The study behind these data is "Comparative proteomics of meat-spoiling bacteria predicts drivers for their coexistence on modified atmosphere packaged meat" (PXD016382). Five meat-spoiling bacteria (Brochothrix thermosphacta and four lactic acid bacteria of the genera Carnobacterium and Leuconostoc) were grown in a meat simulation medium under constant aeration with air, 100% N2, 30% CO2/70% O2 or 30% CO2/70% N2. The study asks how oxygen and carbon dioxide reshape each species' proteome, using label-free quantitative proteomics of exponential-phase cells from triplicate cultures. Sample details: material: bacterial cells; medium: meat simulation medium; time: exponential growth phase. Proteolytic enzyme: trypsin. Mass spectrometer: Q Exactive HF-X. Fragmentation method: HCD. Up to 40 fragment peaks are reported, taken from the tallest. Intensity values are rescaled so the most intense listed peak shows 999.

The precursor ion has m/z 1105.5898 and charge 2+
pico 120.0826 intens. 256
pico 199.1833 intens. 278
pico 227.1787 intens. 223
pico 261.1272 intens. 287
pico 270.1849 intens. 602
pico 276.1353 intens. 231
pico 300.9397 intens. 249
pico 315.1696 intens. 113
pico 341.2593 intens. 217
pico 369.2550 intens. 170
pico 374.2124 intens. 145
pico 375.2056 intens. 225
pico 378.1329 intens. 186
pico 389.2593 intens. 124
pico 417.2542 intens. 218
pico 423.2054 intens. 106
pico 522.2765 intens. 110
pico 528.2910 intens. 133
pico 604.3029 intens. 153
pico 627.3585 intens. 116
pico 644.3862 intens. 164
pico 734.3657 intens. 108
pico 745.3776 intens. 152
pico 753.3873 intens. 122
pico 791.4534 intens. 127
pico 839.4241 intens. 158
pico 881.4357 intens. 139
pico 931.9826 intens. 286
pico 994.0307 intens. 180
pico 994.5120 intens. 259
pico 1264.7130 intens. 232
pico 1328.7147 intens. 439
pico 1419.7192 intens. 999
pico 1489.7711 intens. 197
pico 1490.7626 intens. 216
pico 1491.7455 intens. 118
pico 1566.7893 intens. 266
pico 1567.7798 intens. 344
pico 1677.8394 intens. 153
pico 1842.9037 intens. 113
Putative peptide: VGIVFQFPEAQLFEETVEK, fairly confident, 90%
Calculated mass: 2209.1307 Da; Mass error: +15.5 ppm; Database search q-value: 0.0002; Precursor neutral mass: 2209.165 Da
Fragment assignments: imm. F (120.0826); b3 (270.1849); a4 (341.2593); b4 (369.2550); internal VFQ (375.2056); internal GIVF (417.2542); internal FQF (423.2054); internal VFQF (522.2765); b6-17 (627.3585); b6 (644.3862); y6 (734.3657); b7 (791.4534); y7 (881.4357); y12 (1419.7192); y13 (1566.7893); y13 iso1 (1567.7798)